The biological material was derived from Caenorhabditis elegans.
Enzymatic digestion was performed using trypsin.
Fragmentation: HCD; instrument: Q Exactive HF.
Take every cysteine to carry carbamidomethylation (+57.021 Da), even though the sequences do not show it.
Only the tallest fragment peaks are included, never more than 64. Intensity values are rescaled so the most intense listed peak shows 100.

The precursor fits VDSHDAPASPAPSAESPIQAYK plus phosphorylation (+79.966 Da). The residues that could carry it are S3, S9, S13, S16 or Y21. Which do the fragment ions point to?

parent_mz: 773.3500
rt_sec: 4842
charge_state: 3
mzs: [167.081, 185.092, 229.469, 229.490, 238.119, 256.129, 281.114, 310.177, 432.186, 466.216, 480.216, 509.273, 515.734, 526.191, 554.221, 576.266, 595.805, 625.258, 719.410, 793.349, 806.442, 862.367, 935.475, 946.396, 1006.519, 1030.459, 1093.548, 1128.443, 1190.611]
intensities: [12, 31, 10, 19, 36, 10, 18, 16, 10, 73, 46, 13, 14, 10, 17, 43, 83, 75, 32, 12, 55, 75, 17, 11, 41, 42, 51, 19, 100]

Position of the modification: S9. Written out: VDSHDAPAS(+79.97)PAPSAESPIQAYK. A modification at S9 accounts for y(11)^2+ at 595.805, y(10) at 1093.548 and y(11) at 1190.611, whereas one at S13 does not. Ion(s) b(5) at 554.221, b(6) at 625.258 and b(8) at 793.349: match for S9, no match for S3. A modification at S9 accounts for y(11)^2+ at 595.805, y(7) at 806.442 and y(11) at 1190.611, whereas one at S16 does not.

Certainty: 99%
Fragment ions: 167.08 -> PS-18 internal, 185.09 -> PS internal, 238.12 -> APS-18 internal, 256.13 -> APS internal, 310.18 -> y(2), 480.22 -> b(10)-98^2+, 509.27 -> y(4), 515.73 -> b(11)-98^2+, 554.22 -> b(5), 595.81 -> y(11)^2+, 625.26 -> b(6), 719.41 -> y(6), 793.35 -> b(8), 806.44 -> y(7), 862.37 -> b(9)-98, 935.48 -> y(8), 1006.52 -> y(9), 1030.46 -> b(11)-98, 1093.55 -> y(10), 1128.44 -> b(11), 1190.61 -> y(11)